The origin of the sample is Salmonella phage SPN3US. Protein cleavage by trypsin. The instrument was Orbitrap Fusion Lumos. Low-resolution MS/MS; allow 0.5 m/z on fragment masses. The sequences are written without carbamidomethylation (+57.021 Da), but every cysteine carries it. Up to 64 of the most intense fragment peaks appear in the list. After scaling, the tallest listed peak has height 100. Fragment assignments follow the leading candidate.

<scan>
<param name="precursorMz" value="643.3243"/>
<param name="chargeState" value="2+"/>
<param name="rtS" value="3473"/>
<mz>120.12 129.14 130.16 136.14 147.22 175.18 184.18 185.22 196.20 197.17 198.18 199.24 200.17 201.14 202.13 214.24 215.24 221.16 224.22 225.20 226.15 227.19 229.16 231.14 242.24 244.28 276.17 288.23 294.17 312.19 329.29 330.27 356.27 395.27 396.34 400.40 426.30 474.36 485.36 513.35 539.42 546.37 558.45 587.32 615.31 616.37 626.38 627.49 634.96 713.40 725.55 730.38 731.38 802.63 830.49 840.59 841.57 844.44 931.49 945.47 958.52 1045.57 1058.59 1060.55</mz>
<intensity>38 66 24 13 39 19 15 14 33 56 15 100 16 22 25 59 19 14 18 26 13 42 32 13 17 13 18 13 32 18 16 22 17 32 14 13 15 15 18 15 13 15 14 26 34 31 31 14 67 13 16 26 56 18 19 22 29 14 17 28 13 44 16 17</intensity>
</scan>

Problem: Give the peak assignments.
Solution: 147.22 [y1 +K] | 294.17 [y2 +F] | 395.27 [y3 +T] | 558.45 [y4 +Y] | 615.31 [y5 +G] | 730.38 [y6 +D] | 242.24 [b2 +QL] | 329.29 [b3 +S] | 129.14 [y1-H2O] | 276.17 [y2-H2O] | 224.22 [b2-H2O] | 225.20 [b2-NH3] | 312.19 [b3-NH3] | 426.30 [b4-NH3] | 214.24 [a2] | 120.12 [Imm-F] | 136.14 [Imm-Y]

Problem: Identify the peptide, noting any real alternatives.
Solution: QLSNIDGYTFK
Assignment confidence: high, 99%